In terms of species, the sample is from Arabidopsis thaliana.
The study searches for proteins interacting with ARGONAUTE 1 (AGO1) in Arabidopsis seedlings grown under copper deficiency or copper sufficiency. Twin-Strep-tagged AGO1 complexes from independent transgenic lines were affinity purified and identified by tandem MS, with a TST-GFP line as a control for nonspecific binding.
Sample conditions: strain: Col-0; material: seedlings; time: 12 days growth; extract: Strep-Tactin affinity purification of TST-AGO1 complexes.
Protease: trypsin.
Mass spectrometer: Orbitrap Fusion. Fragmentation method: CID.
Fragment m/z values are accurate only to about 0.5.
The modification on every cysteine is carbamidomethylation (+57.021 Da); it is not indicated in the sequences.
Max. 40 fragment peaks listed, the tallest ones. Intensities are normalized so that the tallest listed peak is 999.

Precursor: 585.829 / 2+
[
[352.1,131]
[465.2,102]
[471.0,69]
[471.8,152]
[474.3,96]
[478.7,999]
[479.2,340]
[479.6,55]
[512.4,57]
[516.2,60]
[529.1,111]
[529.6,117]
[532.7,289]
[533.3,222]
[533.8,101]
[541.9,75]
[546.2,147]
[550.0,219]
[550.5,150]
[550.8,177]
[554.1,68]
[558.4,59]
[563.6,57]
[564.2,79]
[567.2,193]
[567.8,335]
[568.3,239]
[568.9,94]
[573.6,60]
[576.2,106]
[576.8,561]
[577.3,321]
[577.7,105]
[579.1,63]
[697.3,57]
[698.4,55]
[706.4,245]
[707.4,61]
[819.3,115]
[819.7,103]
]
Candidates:
#1 LTHLETSITR	99%
Modifications: none; Monoisotopic mass: 1169.6404 Da; Share of listed intensity explained: 40%; Observed mass: 1169.643 Da
Fragment annotation:
352.1 → b(3)
465.2 → b(4)
478.7 → y(8)++
576.2 → b(5)-H2O
576.8 → prec-H2O++
577.3 → y(5)
706.4 → y(6)
707.4 → y(6) iso1
819.3 → y(7)